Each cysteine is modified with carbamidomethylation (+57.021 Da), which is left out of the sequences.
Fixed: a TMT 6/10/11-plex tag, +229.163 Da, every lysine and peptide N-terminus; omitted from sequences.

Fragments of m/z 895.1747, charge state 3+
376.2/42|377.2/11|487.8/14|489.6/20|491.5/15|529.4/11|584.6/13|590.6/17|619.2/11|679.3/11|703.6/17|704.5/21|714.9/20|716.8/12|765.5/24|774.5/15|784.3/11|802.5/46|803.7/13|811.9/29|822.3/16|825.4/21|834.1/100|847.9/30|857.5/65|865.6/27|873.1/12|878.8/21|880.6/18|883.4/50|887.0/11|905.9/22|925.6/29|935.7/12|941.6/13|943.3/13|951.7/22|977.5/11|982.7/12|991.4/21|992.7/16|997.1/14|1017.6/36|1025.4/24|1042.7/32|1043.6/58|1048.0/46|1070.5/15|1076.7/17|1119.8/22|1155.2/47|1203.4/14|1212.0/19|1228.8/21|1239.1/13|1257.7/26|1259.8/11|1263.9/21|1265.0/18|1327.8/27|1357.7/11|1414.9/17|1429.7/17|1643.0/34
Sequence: EELSALVAPAFAHTSQVLVDK
Posterior probability: 0.99
Competing matches: none
Mods: only the fixed ones | Theoretical neutral mass: 2682.4998 Da | Bonds covered: 9 of 20 | Neutral mass: 2682.502 Da
Fragment matches:
376.2/42 = y1|377.2/11 = y1 isotope|487.8/14 = unknown|489.6/20 = unknown|491.5/15 = y2|529.4/11 = unknown|584.6/13 = unknown|590.6/17 = y3|619.2/11 = unknown|679.3/11 = b11 2+|703.6/17 = y4|704.5/21 = unknown|714.9/20 = b12 2+|716.8/12 = unknown|765.5/24 = unknown|774.5/15 = b13-H2O 2+|784.3/11 = unknown|802.5/46 = y5|803.7/13 = unknown|811.9/29 = unknown|822.3/16 = unknown|825.4/21 = unknown|834.1/100 = b14 2+|847.9/30 = unknown|857.5/65 = y14 2+|865.6/27 = unknown|873.1/12 = unknown|878.8/21 = unknown|880.6/18 = unknown|883.4/50 = unknown|887.0/11 = unknown|905.9/22 = unknown|925.6/29 = unknown|935.7/12 = unknown|941.6/13 = b16 2+|943.3/13 = unknown|951.7/22 = unknown|977.5/11 = unknown|982.7/12 = unknown|991.4/21 = b17 2+|992.7/16 = unknown|997.1/14 = unknown|1017.6/36 = y7|1025.4/24 = unknown|1042.7/32 = unknown|1043.6/58 = unknown|1048.0/46 = b18 2+|1070.5/15 = unknown|1076.7/17 = unknown|1119.8/22 = unknown|1155.2/47 = unknown|1203.4/14 = unknown|1212.0/19 = unknown|1228.8/21 = unknown|1239.1/13 = unknown|1257.7/26 = unknown|1259.8/11 = unknown|1263.9/21 = unknown|1265.0/18 = unknown|1327.8/27 = unknown|1357.7/11 = b11|1414.9/17 = unknown|1429.7/17 = unknown|1643.0/34 = unknown

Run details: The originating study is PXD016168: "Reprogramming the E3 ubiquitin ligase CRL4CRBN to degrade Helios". The sample is from Homo sapiens. The sample: run type: fraction series; strain: Jurkat; material: cells; health: T-cell acute lymphoblastic leukemia cell line; time: 4 hours; tmt channels: vehicle (DMSO) x3, ALV1 1 µM, ALV2 1 µM; fraction: 14. Digestion of the proteins employed trypsin. The peptide ions were fragmented by CID; the mass spectrometer was Orbitrap Fusion Lumos. Fragment masses are of low resolution, good to about 0.5 m/z.